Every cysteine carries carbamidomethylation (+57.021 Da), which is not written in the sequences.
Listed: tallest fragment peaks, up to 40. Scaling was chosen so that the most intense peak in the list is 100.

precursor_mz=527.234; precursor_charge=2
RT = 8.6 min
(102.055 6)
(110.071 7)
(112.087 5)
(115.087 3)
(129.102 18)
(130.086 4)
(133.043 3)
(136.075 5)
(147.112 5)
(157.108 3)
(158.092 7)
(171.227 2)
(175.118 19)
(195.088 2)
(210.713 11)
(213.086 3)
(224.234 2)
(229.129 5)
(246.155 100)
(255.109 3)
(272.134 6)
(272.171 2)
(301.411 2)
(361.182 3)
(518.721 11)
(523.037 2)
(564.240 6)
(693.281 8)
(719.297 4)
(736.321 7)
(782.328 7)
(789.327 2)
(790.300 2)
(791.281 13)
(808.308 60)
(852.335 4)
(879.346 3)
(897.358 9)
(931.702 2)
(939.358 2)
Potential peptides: {"RDYEEDAR": "99%"}
PTMs: none
Calculated mass: 1052.4523 Da
Bond coverage: 6 of 7
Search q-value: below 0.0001
Neutral mass: 1052.453 Da
Fragment assignments:
175.118,y1
246.155,y2
361.182,y3
782.328,y6
897.358,y7
272.134,b2
564.240,b4
693.281,b5
808.308,b6
879.346,b7
157.108,y1-18
158.092,y1-17
229.129,y2-17
255.109,b2-17
790.300,b6-18
791.281,b6-17
518.721,prec-17^2+
102.055,E immonium
112.087,R-17 immonium
136.075,Y immonium

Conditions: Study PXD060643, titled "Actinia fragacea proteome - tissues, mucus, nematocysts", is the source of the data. The sample analysed here came from Actinia fragacea. The sample: material: nematocysts; extract: SDT buffer protein extract, trypsin digest. The sample was digested using trypsin. Source instrument: Q Exactive HF.